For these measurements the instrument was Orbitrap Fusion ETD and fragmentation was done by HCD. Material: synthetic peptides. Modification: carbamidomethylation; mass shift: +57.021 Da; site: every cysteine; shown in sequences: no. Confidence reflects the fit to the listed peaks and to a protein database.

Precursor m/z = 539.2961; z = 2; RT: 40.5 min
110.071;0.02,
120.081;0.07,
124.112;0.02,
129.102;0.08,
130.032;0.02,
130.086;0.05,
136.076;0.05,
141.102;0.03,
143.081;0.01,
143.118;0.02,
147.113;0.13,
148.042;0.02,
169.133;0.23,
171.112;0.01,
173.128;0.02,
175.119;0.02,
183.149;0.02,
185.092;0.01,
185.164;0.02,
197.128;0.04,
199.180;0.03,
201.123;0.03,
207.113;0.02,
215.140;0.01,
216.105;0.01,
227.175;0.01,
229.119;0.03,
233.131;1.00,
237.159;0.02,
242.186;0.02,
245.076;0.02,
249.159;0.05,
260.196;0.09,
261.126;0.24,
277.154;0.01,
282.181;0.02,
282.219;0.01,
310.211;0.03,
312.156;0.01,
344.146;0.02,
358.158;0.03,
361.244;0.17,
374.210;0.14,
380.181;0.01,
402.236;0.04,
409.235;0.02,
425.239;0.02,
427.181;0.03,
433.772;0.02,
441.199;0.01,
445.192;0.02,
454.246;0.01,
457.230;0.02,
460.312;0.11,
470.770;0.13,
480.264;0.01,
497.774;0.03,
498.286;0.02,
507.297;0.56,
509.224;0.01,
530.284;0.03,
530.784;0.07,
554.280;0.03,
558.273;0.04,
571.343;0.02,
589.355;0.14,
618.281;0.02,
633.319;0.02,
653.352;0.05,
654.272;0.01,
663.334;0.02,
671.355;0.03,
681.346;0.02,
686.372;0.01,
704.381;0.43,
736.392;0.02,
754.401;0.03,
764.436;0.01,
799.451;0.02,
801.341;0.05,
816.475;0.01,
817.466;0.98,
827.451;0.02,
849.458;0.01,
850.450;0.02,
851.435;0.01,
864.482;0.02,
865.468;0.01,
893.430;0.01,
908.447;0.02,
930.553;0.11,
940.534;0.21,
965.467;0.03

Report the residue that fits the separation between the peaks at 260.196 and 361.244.
That is a gap of 101.048, so it matches threonine (T) (residue mass 101.048).

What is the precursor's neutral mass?
Result 1076.578 Da; calc: (m/z − 1.00728) × 2.

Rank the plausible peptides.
{"M[Oxidation]ILDEVTLK": "99%"}

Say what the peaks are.
a2 (233.13) | y7 (817.47) | p-CH4SO++ (507.30) | y6 (704.38) | b2 (261.13) | y3 (361.24) | y5 (589.36) | b3 (374.21) | y1 (147.11) | y4 (460.31) | y8 (930.55) | y2 (260.20) | y1-H2O (129.10) | p-NH3++ (530.78) | y1-NH3 (130.09) | b6-CH4SO (653.35) | b2-CH4SO (197.13) | b3-CH4SO (310.21) | internal-IL-CO (199.18) | internal-LD (229.12) | b5-CH4SO (554.28) | internal-VT (201.12) | internal-LDE (358.16) | b7-CH4SO (754.40) | internal-DEVT (445.19) | internal-VT-CO (173.13) | y7++ (409.24) | y5-H2O (571.34) | internal-LDEV (457.23) | b4-CH4SO (425.24) | y7-H2O (799.45) | internal-DEV (344.15) | b5 (618.28) | internal-DE (245.08) | y2-H2O (242.19) | internal-IL (227.18) | y6-H2O (686.37) | internal-TL (215.14)

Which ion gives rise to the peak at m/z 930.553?
Peak m/z 930.553 -> y8: the last 8 residues (ILDEVTLK), charge 1+.

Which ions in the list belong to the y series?
y1, y2, y3, y4, y5, y6, y7 and y8.

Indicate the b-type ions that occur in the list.
b2, b3 and b5.